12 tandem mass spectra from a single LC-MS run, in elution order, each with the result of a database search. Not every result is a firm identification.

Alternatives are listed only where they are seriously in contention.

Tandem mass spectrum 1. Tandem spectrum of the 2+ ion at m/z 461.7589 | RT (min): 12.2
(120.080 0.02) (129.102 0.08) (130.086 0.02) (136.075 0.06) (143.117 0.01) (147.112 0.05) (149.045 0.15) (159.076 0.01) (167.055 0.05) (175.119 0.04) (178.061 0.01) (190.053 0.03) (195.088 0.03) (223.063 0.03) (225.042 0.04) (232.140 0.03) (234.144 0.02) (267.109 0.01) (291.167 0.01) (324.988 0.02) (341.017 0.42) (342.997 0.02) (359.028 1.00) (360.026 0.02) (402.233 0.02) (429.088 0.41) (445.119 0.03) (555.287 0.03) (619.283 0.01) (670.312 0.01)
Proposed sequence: GHVNLPASK
How sure: 0.90
Runners-up: none found
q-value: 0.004
Fragment annotation: y1-H2O 129.102 | y1-NH3 130.086 | y1 147.112 | b2 195.088 | y2 234.144 | y4 402.233

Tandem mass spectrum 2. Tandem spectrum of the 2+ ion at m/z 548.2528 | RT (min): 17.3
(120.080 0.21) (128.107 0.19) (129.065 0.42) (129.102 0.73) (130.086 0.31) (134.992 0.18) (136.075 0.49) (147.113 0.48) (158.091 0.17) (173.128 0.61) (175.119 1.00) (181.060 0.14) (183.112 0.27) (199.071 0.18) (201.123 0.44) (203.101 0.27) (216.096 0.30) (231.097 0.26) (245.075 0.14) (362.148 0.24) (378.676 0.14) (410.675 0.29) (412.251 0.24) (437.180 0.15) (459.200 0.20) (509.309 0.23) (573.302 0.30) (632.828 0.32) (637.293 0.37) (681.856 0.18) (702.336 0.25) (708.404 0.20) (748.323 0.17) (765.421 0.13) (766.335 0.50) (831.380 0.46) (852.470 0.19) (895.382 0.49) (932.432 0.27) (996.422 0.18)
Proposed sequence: VTEESLM(+15.99)DR
How sure: 0.99
Runners-up: none found
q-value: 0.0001
Fragment annotation: y1-NH3 158.091 | a2 173.128 | y1 175.119 | b2-H2O 183.112 | b2 201.123 | y3 437.180 | b4 459.200 | y5 637.293 | y6-CH4SO 702.336 | y6-H2O 748.323 | y6 766.335 | y7-CH4SO 831.380 | y7 895.382 | y8-CH4SO 932.432 | y8 996.422

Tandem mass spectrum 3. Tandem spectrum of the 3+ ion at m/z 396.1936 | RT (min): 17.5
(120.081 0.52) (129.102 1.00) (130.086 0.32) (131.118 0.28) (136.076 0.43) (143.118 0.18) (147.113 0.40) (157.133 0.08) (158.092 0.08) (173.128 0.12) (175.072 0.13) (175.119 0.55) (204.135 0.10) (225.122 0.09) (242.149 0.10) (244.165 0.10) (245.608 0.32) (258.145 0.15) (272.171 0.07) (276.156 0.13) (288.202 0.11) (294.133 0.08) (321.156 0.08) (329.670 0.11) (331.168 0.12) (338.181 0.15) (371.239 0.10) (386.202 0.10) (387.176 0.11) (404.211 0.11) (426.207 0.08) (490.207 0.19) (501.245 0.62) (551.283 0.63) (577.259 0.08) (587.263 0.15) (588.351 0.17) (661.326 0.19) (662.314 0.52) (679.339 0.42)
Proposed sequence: AM(+15.99)RDPVYYR
How sure: 0.99
Runners-up: none found
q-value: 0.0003
Fragment annotation: Imm-Y 136.076 | y1-NH3 158.092 | y1 175.119 | b4 2+ 245.608 | b5 2+ 294.133 | y2-NH3 321.156 | y2 338.181 | b4-CH4SO 426.207 | b4 490.207 | y3 501.245 | b5 587.263

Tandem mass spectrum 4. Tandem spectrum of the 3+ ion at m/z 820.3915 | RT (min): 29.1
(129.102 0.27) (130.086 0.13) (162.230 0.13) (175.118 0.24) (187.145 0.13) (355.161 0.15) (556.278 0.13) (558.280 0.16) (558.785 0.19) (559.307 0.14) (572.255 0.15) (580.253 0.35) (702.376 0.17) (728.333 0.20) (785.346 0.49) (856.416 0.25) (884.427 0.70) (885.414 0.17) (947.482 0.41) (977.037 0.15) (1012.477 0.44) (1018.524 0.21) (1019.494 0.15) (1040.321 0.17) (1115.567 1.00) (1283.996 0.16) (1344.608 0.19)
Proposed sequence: RDVAGGGDGVQM(+15.99)ANPAGSTGGVNLDK
How sure: 0.90
Runners-up: none found
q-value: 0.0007
Fragment annotation: y1-H2O 129.102 | y1-NH3 130.086 | b6 556.278 | y12 2+ 558.280 | y12 2+ isotope 558.785 | b12 2+ 580.253 | y7 702.376 | b8 728.333 | b9 785.346 | b10 884.427 | y10 947.482 | b11 1012.477 | y11 1018.524 | y12 1115.567 | b14 1344.608

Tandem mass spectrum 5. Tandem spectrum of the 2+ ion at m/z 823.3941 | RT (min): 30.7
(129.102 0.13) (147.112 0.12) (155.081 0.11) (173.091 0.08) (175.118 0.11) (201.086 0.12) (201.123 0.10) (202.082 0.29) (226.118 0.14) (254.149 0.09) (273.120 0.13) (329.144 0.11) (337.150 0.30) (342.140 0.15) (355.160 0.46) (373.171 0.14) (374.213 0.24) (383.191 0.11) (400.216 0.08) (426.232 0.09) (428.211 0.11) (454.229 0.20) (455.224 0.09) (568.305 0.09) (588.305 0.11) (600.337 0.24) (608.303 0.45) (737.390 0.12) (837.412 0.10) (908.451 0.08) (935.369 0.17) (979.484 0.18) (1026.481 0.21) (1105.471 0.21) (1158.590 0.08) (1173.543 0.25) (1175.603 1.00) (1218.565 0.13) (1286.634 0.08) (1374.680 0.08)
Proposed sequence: SNASLFSSDHPENIK
How sure: 0.99
Runners-up: none found
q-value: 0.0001
Fragment annotation: y1-H2O 129.102 | y1 147.112 | b2 202.082 | b3 273.120 | b4-H2O 342.140 | internal-PENI 454.229 | b5-H2O 455.224 | y5 600.337 | y6 737.390 | y9 1026.481 | y10 1173.543 | y11 1286.634
Likely also present: EAATVPVAATQPSYNK/2 at m/z 823.92, with b2 201.086 | b4 373.171 | y5 608.303 | y7 837.412 | y8 908.451 | y9 979.484 | y11 1175.603

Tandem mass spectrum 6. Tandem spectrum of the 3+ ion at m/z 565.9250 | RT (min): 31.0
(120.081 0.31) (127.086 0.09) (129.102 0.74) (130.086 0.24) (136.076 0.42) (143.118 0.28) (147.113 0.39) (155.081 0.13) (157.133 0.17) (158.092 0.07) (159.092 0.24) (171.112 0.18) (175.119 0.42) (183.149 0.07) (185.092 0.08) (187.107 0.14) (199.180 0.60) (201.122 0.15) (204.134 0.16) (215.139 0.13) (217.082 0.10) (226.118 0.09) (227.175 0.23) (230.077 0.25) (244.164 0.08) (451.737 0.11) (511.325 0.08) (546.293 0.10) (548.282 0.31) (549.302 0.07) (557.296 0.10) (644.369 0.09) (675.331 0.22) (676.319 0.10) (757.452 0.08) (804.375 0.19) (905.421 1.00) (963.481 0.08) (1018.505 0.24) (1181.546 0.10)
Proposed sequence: GGDVWDDGGAYDNVKK
How sure: 0.60
Runners-up: something unlisted (confidence 0.40)
Fragment annotation: y1-H2O 129.102 | y1-NH3 130.086 | Imm-Y 136.076 | y1 147.113 | Imm-W 159.092 | b3 230.077 | y11 1181.546

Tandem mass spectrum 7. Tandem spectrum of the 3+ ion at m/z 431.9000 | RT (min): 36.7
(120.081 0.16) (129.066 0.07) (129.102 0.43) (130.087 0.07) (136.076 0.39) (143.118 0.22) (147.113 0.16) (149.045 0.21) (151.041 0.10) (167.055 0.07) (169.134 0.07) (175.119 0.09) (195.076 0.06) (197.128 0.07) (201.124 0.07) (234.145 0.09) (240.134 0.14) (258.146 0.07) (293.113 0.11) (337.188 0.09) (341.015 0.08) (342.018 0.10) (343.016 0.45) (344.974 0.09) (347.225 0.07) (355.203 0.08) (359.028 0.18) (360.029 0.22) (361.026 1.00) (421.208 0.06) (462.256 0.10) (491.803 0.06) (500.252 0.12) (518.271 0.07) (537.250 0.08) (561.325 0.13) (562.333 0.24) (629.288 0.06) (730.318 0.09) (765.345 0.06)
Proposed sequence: NM(+15.99)KFPVVDLSK
How sure: 0.90
Runners-up: none found
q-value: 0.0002
Fragment annotation: Imm-F 120.081 | y1-H2O 129.102 | y1-NH3 130.087 | y1 147.113 | y2 234.145 | y4 462.256 | b4 537.250 | y5 561.325

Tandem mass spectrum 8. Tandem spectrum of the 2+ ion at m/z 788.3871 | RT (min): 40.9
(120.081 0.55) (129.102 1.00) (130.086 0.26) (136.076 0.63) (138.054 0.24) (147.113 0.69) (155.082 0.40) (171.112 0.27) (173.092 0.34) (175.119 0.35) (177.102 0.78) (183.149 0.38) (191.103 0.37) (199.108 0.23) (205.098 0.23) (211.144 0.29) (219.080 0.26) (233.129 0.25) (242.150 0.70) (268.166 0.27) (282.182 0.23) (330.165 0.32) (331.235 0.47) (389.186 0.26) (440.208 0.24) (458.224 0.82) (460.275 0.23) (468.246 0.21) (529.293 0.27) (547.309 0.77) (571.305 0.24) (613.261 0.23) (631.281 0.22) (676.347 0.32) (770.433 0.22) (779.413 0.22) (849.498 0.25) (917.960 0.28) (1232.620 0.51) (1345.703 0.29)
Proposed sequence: AM(+15.99)ETTVANNVGPLATA
How sure: 0.60
Runners-up: something unlisted (confidence 0.40)
Fragment annotation: b2-CH4SO 155.082 | y2-H2O 173.092 | y2 191.103 | b2 219.080 | y6 529.293 | b6-H2O 631.281

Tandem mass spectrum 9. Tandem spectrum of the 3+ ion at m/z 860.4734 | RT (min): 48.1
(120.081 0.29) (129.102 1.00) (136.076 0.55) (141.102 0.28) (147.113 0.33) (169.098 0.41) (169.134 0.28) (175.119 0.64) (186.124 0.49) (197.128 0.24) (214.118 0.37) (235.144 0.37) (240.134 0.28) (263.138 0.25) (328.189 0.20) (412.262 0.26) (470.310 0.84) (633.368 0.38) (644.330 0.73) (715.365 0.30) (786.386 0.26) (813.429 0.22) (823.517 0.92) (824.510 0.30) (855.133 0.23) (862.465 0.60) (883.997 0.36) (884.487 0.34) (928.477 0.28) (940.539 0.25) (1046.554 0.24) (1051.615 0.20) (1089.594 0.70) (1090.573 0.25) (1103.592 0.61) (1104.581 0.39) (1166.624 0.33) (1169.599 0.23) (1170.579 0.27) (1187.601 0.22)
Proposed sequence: VDLEDKISSLSILDNNPQKPVVR
How sure: 0.90
Runners-up: none found
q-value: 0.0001
Fragment annotation: y1 175.119 | b3 328.189 | y7 2+ 412.262 | y4 470.310 | b7 813.429 | y7 823.517 | y16 2+ 883.997 | y17 2+ 940.539 | b19-H2O 2+ 1046.554 | y9 1051.615 | y10 1166.624 | b11-H2O 1169.599 | b11-NH3 1170.579 | b11 1187.601

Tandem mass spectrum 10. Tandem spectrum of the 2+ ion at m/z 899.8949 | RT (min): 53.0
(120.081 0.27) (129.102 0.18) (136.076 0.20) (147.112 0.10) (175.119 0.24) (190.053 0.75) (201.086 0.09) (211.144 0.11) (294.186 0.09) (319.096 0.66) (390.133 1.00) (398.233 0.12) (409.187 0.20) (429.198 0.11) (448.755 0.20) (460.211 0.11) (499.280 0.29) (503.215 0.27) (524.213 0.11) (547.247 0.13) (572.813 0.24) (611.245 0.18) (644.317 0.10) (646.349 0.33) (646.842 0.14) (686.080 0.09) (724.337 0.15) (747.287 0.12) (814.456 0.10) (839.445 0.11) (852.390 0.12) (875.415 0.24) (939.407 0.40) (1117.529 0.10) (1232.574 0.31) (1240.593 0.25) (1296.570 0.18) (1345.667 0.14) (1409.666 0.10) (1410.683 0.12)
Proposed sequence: (+42.01)-M(+15.99)EAIDELSQLSDSM(+15.99)R
How sure: 0.99
Runners-up: none found
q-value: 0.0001
Fragment annotation: y1 175.119 | b1 190.053 | internal-EA 201.086 | b2 319.096 | b3 390.133 | y3 409.187 | internal-EAID 429.198 | b4 503.215 | y4 524.213 | y5-CH4SO 547.247 | y5 611.245 | y6 724.337 | b6 747.287 | y7 852.390 | y11-CH4SO 1232.574 | y11 1296.570 | y12-CH4SO 1345.667 | y12 1409.666

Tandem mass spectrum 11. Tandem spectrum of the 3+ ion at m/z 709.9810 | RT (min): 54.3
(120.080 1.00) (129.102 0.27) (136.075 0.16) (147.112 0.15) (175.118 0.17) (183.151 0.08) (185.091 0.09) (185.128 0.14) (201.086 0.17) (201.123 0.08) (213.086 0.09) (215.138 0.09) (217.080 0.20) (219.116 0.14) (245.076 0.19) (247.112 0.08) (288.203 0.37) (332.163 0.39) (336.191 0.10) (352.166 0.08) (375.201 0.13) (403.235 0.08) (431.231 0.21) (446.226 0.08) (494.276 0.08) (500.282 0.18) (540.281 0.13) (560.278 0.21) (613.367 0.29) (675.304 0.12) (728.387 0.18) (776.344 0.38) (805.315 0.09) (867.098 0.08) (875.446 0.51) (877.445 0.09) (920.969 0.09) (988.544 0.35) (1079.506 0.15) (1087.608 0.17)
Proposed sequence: DEDPSFNPFGFVTDNPSSR
How sure: 0.90
Runners-up: none found
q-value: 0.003
Fragment annotation: Imm-F 120.080 | y1 175.118 | a2 217.080 | b2 245.076 | internal-FGF 352.166 | y5 560.278 | y6 675.304 | y7 776.344 | y10 1079.506
Likely also present: LAM(+15.99)VLFDIPDIR/2 at m/z 709.89, with b2 185.128 | y2 288.203 | b3 332.163 | b4 431.231 | y4 500.282 | y5 613.367 | y6 728.387 | y8 988.544 | y9 1087.608

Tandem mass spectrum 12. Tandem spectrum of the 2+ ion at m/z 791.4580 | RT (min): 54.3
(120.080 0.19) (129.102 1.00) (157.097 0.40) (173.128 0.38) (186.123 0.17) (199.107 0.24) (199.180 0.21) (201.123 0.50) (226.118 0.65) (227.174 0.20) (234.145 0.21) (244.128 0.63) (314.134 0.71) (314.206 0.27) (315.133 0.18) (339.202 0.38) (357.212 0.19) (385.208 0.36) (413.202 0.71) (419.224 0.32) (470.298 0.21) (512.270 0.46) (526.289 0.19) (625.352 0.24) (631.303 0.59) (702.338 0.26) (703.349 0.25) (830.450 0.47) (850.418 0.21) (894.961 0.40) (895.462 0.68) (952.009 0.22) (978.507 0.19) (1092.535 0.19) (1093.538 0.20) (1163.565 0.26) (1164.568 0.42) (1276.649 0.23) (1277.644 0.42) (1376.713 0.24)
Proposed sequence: NVLQAIIPYAPNLR
How sure: 0.60
Runners-up: something unlisted (confidence 0.40)
Fragment annotation: a2 186.123 | b5 526.289 | y7 830.450
Likely also present: GVSLLLPTDVVIADKFAPDANSK/3 at m/z 790.77, with b2 157.097 | y2 234.145 | b3 244.128 | b4 357.212 | y4 419.224 | b5 470.298 | y6 631.303 | y7 702.338 | y10 1092.535 | y11 1163.565 | y12 1276.649

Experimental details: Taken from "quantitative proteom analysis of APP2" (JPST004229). Taxon: Arabidopsis thaliana. The study examines how Rubisco large subunit (RbcL) in Arabidopsis is processed at its N-terminus by chloroplast aminopeptidases (MetAP1C, AMPP2) and the acetyltransferase GNAT7. It asks how disrupting this pathway affects Rubisco assembly, stimulation and stability. This dataset is a quantitative proteome analysis related to AMPP2. Digestion of the proteins employed trypsin. How were the spectra acquired? On Orbitrap Exploris 480, using HCD.